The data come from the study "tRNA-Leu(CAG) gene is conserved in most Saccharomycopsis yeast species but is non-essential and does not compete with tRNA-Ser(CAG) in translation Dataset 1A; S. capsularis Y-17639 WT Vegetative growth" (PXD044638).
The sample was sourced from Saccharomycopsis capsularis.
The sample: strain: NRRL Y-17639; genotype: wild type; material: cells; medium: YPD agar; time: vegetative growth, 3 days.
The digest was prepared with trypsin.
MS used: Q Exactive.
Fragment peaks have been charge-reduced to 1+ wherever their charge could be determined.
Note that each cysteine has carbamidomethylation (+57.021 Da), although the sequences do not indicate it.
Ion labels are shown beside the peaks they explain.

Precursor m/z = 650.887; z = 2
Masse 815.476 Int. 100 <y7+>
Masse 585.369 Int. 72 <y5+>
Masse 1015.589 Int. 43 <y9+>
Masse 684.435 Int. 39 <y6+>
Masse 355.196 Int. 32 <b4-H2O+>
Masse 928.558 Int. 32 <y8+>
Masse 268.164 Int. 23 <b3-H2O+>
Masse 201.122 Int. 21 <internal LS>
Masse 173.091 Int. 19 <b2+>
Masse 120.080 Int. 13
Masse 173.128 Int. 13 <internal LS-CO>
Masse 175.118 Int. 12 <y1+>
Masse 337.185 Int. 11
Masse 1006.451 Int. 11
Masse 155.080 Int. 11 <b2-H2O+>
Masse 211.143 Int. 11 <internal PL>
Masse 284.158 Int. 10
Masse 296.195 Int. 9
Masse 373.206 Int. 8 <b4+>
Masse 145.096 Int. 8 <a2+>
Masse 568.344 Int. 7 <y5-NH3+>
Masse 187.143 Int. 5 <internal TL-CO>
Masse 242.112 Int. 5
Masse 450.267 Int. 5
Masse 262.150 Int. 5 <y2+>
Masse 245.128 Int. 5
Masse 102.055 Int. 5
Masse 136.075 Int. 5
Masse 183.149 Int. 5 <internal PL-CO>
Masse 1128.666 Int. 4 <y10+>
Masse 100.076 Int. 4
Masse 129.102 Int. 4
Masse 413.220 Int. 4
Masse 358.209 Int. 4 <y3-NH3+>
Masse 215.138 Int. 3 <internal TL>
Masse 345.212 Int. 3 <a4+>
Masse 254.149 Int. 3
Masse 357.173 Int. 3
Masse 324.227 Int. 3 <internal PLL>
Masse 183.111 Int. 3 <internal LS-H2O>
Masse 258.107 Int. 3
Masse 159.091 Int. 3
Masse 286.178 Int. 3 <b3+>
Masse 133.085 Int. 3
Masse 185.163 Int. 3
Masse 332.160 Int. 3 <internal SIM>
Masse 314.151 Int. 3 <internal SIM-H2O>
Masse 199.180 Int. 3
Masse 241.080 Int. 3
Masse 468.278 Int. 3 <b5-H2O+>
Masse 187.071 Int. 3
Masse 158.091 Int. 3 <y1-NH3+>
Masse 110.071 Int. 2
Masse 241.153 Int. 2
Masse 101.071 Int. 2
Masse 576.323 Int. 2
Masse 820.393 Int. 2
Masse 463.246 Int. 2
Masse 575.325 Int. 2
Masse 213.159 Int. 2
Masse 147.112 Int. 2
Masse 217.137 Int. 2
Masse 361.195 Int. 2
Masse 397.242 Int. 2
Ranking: {"ATLSIMVPLLSR": "99%"}
Mods: none
Molecular formula: C58H105N15O16S
Bonds covered: 8 of 11
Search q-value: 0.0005
Observed mass: 1299.759 Da